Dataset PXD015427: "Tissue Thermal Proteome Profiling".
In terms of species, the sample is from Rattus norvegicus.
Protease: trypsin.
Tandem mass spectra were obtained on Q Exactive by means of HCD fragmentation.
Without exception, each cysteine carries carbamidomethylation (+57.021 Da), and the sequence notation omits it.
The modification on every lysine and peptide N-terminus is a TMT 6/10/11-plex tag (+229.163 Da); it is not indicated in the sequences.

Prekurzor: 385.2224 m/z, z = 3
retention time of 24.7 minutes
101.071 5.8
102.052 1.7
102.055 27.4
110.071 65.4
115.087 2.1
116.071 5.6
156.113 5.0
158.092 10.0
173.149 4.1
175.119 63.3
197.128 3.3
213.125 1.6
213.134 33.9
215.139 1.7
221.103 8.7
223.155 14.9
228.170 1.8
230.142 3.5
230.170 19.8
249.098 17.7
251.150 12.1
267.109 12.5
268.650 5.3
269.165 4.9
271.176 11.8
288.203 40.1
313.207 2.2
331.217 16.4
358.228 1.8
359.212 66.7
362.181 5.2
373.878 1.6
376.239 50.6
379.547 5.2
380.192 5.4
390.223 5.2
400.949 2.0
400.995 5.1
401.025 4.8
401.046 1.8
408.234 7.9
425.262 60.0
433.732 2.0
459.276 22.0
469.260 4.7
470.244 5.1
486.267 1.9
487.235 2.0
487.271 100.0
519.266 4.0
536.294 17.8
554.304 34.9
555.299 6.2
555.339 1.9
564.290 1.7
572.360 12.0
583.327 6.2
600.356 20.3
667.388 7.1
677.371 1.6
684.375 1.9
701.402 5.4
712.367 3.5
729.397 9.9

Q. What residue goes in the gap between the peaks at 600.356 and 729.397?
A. The peaks are 129.041 apart, matching glutamate (E) with residue mass 129.043.

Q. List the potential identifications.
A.
1. EQLEHIR: fairly high, 90%
2. EQIEHLR: very low, 5%

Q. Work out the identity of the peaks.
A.
- 101.07: Imm-Q
- 102.06: Imm-E
- 110.07: Imm-H
- 158.09: y1-NH3
- 175.12: y1
- 213.13: y3^2+
- 223.16: HI-CO internal
- 230.17: whole tag
- 249.10: EH-H2O internal
- 251.15: HI internal
- 267.11: EH internal
- 268.65: y4-H2O^2+
- 271.18: y2-NH3
- 288.20: y2
- 331.22: a1
- 359.21: b1
- 362.18: LEH-H2O internal
- 379.55: parent-NH3^3+
- 380.19: LEH internal
- 408.23: y3-NH3
- 425.26: y3
- 433.73: b5^2+
- 459.28: a2
- 469.26: b2-H2O
- 470.24: b2-NH3
- 487.27: b2
- 536.29: y4-H2O
- 554.30: y4
- 572.36: a3
- 583.33: b3-NH3
- 600.36: b3
- 667.39: y5
- 701.40: a4
- 712.37: b4-NH3
- 729.40: b4

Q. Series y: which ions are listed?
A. y1, y2, y3, y4 and y5.

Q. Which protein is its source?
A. Tyrosine-protein kinase CSK (Csk, P32577), residues 438 to 444 (other genes whose proteins hold it: 1).